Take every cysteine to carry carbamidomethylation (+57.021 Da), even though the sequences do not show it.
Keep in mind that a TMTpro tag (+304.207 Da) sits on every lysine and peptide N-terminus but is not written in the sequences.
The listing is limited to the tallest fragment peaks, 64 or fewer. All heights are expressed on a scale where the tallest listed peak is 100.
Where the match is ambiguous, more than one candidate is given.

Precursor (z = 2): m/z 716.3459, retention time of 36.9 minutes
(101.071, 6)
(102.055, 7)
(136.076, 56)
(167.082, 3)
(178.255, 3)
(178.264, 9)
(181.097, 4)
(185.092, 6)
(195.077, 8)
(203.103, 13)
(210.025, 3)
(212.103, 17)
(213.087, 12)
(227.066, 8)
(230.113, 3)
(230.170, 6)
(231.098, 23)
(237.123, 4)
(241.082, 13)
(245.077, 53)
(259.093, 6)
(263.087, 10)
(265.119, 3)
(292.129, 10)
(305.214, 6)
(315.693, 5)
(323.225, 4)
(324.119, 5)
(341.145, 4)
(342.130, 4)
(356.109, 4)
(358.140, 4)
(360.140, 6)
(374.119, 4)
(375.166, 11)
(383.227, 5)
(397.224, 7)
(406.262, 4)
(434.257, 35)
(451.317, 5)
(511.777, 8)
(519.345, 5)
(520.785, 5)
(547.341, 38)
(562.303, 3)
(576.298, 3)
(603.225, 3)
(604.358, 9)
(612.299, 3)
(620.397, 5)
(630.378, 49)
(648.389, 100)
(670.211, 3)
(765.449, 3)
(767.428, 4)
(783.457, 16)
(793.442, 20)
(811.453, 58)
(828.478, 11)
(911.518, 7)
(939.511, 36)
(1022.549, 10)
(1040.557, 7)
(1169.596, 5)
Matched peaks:
imm. Q 101.07
imm. E 102.06
imm. Y 136.08
internal TE-CO 203.10
internal QT-H2O 212.10
internal TE-H2O 213.09
internal QT 230.11
internal TE 231.10
internal TY-CO 237.12
internal EE-H2O 241.08
y2-H2O 245.08
internal EE 259.09
y2 263.09
internal TY 265.12
internal YQ 292.13
whole tag 305.21
internal TEE-H2O 342.13
internal TEE 360.14
y3-H2O 374.12
a1 406.26
b1 434.26
a2 519.35
b2 547.34
y5-H2O 603.23
a3 620.40
b3-H2O 630.38
b3 648.39
a4 783.46
b4-H2O 793.44
b4 811.45
a5 911.52
b5 939.51
b6-H2O 1022.55
b6 1040.56
b7 1169.60
Top hit: ELTYQTEED
Confidence in the match: high
Other possibilities: none
Chemical formula: C55[13C]7H95N11[15N]2O25 | Theoretical neutral mass: 1430.6738 Da | Bond coverage: 7 of 8 | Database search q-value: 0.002 | Neutral mass: 1430.677 Da | Order taken from the database: E8-D9

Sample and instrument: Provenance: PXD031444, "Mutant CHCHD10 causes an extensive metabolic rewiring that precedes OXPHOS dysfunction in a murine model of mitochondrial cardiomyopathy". The sample was obtained from Mus musculus. Sample details: material: heart. Digestion: trypsin. Which instrument and fragmentation? Orbitrap Fusion Lumos and HCD.